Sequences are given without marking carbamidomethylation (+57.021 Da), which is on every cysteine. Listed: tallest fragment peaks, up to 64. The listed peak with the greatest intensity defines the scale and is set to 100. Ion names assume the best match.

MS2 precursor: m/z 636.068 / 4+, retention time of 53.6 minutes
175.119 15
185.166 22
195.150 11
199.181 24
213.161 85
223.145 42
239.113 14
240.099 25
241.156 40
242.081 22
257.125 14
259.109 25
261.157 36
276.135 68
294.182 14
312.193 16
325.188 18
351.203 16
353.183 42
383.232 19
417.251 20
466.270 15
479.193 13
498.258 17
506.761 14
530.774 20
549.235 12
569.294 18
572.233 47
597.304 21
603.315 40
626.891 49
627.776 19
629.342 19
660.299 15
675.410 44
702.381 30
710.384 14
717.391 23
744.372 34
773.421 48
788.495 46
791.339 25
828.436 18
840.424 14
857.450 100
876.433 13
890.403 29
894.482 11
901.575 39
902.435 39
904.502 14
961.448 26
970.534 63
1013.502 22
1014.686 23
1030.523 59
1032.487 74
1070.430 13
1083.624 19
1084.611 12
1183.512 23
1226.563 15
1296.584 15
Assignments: 261.157 is y2+ +NK; 629.342 is y5+ +RPD; 744.372 is y6+ +D; 857.450 is y7+ +I; 970.534 is y8+ +I; 1083.624 is y9+ +L; 276.135 is b2+ +FQ; 840.424 is y7-NH3+; 259.109 is b2-NH3+
Putative peptide: FQIIEHQDGTCELIIDRPDNK 0.90
Modified residues: only the fixed ones
Formula: C109H173N31O37S
Bonds covered: 7 of 20
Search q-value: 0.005
Protein's organism: Drosophila melanogaster
Residues the ladder does not order: F1-Q2, I3-E12, R17-D19, N20-K21

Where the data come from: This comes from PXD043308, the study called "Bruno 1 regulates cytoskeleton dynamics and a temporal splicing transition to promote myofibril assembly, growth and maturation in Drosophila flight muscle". The sample derives from Drosophila melanogaster. Experimental condition: material: flight muscle. Digested with trypsin. Measured on Q Exactive HF (HCD).